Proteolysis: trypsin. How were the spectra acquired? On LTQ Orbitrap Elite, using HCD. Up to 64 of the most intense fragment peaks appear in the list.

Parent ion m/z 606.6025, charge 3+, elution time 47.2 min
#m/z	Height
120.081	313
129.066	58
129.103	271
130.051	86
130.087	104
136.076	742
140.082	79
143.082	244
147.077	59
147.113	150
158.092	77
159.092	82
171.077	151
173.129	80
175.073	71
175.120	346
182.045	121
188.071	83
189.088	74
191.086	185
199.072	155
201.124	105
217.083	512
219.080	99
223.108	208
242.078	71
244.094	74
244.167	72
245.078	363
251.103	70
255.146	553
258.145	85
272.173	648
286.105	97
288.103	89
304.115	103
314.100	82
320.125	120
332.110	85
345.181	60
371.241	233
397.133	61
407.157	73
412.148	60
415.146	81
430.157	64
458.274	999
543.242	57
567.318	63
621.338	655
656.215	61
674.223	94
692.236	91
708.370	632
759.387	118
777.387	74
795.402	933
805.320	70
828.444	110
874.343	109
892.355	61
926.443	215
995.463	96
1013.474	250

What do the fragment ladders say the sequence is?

Precursor m/z 606.6025, charge 3+, neutral mass 1816.786 Da.

y fragments, read from the C-terminus, starting with one water and one proton (19.018):
y1 175.120: +156.102 = R
y2 272.173: +97.053 = P
y3 371.241: +99.068 = V
y4 458.274: +87.033 = S
y5 621.338: +163.064 = Y
y6 708.370: +87.032 = S
y7 795.402: +87.032 = S
y8 926.443: +131.041 = M
y9 1013.474: +87.031 = S
Intact peptide (MH+) less the final y ion: 804.32 = an unread stretch

b series (read from the N-terminus; start 1.007, a proton):
b2 245.078: +244.071 = a gap, perhaps D + E, or M(+15.99) + P
b3 332.110: +87.032 = S
b? 692.236: +360.126 = an unread stretch
b? 805.320: +113.084 = L/I
b? 892.355: +87.035 = S

Together the steps give [gap 244.071]S[gap 360.126]LSMSSYSVPR, with each open stretch written as its mass. Leu and Ile weigh the same, so both are written L.

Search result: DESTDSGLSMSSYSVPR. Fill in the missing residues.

244.071 Da is DE, whose residues add up to 244.070.
360.126 Da is TDSG, whose residues add up to 360.128.
The whole peptide comes to 1816.779 Da, against 1816.786 measured.

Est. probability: 99%
Marked peaks:
y1	175.120
y2	272.173
y3	371.241
y4	458.274
y5	621.338
y6	708.370
y7	795.402
y8	926.443
y9	1013.474
b2	245.078
b3	332.110
b7	692.236
b8	805.320
b9	892.355
y1-NH3	158.092
y2-NH3	255.146
y7-H2O	777.387
y9-H2O	995.463
b3-H2O	314.100
b4-H2O	415.146
b7-H2O	674.223
b9-H2O	874.343
a2	217.083
a3	304.115
int SS-CO	147.077
int ST-H2O	171.077
int LS-CO	173.129
int SS	175.073
int ST	189.088
int SM-CO	191.086
int LS	201.124
int SM	219.080
int SY-CO	223.108
int SY	251.103
int SGL	258.145
int SGLS	345.181
imm(Y)	136.076